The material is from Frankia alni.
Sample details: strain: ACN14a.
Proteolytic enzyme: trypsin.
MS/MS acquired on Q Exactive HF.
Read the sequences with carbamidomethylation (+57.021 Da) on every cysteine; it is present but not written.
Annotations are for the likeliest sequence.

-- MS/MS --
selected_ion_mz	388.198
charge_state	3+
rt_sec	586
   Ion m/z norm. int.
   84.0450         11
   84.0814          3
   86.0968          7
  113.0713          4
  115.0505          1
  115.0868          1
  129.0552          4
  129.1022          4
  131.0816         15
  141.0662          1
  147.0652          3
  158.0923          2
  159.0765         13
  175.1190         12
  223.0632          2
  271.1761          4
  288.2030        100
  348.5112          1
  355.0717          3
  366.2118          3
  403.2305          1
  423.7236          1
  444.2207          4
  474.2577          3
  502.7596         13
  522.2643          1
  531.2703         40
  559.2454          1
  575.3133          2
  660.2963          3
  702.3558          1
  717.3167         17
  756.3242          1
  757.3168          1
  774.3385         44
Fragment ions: 288.2030 = y2; 531.2703 = y10^2+; 131.0816 = a2; 502.7596 = y9^2+; 159.0765 = b2; 175.1190 = y1; 86.0968 = L/I immonium; 444.2207 = internal DRTA; 271.1761 = y2-17; 366.2118 = y6^2+; 158.0923 = y1-17; 575.3133 = y5; 423.7236 = y7^2+; 141.0662 = b2-18; 403.2305 = y3; 115.0505 = internal GG; 522.2643 = y10-18^2+
Candidate: TGGTDRTADIR
Confidence: 0.99
Mods: none
Chemical formula: C45H79N17O19
Share of listed intensity explained: 67%
Species: Frankia alni
Precursor neutral mass: 1161.572 Da
Residues whose order the peaks leave open: G3-T4, T7-A8